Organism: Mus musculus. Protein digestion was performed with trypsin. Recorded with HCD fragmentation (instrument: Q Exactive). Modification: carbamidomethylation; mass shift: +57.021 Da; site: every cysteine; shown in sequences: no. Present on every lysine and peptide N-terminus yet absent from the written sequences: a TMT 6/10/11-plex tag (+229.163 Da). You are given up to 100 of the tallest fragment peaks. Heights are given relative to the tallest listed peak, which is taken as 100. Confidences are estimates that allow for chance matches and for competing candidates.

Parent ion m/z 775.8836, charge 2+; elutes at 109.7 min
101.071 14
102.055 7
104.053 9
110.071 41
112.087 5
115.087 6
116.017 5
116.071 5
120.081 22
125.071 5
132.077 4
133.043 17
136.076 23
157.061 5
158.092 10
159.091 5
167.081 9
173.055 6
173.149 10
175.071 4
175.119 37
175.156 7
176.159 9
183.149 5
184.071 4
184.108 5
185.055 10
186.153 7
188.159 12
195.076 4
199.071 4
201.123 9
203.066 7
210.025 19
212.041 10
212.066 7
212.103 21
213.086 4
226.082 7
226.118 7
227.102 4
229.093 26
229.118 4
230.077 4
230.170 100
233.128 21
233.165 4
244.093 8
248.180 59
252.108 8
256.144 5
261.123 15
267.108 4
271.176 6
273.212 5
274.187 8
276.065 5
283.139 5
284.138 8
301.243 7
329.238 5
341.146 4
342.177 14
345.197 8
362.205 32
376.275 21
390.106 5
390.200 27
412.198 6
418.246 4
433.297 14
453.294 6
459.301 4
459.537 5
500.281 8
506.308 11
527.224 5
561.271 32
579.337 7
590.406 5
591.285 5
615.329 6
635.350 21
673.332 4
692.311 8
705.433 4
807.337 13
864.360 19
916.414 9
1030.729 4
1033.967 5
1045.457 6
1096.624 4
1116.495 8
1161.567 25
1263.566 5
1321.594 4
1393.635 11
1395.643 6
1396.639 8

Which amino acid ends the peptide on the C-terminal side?
R = arginine.

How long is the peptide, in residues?
Its length is 10 residues.

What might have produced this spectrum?
CPWQDEAFIR
Assignment confidence: 99%

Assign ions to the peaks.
[(101.07, "Imm-Q"), (102.06, "Imm-E"), (112.09, "Imm-R-NH3"), (120.08, "Imm-F"), (133.04, "Imm-C(cam)"), (158.09, "y1-NH3"), (159.09, "Imm-W"), (175.12, "y1"), (230.17, "whole tag"), (271.18, "y2-NH3"), (362.21, "a1"), (390.20, "b1"), (412.20, "internal-PWQ"), (418.25, "y3-NH3"), (506.31, "y4"), (527.22, "internal-PWQD"), (635.35, "y5"), (673.33, "b3"), (916.41, "b5"), (1045.46, "b6"), (1116.50, "b7"), (1161.57, "y9"), (1263.57, "b8")]

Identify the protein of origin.
Adenylate cyclase type 6 (Adcy6, Q01341), residues 62 to 71.

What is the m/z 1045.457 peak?
The peak at m/z 1045.457 is the ion b6, which here means the first 6 residues (CPWQDE), charge 1+.